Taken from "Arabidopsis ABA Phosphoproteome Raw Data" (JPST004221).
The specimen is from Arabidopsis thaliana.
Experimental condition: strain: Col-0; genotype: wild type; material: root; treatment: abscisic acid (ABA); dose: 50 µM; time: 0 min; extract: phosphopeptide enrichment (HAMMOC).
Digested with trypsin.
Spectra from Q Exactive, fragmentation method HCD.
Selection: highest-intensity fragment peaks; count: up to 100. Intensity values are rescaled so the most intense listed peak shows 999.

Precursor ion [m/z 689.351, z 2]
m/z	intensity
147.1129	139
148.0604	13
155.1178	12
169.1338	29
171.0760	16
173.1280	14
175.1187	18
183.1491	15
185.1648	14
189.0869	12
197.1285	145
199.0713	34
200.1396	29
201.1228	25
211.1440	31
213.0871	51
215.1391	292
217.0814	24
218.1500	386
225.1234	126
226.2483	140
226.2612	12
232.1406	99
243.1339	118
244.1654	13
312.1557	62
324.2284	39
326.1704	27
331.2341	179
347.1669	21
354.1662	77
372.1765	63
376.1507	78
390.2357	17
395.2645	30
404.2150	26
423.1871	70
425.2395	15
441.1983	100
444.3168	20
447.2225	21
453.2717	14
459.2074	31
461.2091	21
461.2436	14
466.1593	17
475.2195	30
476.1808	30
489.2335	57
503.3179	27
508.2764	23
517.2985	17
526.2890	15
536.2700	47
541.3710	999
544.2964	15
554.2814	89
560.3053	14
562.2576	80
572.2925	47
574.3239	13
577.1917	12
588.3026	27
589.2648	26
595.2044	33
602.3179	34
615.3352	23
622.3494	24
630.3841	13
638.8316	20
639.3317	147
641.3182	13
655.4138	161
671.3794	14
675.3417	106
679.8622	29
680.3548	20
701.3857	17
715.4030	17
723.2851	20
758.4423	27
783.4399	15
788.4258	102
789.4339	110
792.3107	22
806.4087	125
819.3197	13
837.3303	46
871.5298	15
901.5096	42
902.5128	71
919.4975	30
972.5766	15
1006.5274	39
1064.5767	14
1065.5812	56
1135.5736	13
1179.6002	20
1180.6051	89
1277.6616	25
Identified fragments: 147.1129 = y1, 183.1491 = int. PI-CO, 189.0869 = int. ES-CO, 199.0713 = int. ES-H2O, 200.1396 = y2-H2O, 201.1228 = y2-NH3, 211.1440 = int. PI, 215.1391 = a2, 217.0814 = int. ES, 218.1500 = y2, 225.1234 = b2-H2O, 243.1339 = b2, 324.2284 = int. PII, 331.2341 = y3, 354.1662 = b3-H2O, 372.1765 = b3, 395.2645 = int. PIIA, 441.1983 = b4-H2O, 444.3168 = y4, 459.2074 = b4, 466.1593 = int. SIC(triox)N, 476.1808 = int. IC(triox)NP, 541.3710 = y5, 544.2964 = a5, 554.2814 = b5-H2O, 572.2925 = b5, 655.4138 = y6, 723.2851 = b6, 806.4087 = y7, 819.3197 = b7-H2O, 837.3303 = b7, 919.4975 = y8, 1006.5274 = y9, 1135.5736 = y10
Candidate: ELESIC(triox)NPIIAK, probability 0.90
Modifications: trioxidation on C6
Elemental formula: C58H100N14O22S
Monoisotopic mass: 1376.6857 Da
Bonds covered: 10 of 11
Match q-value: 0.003
Order not shown by the fragments: E1-L2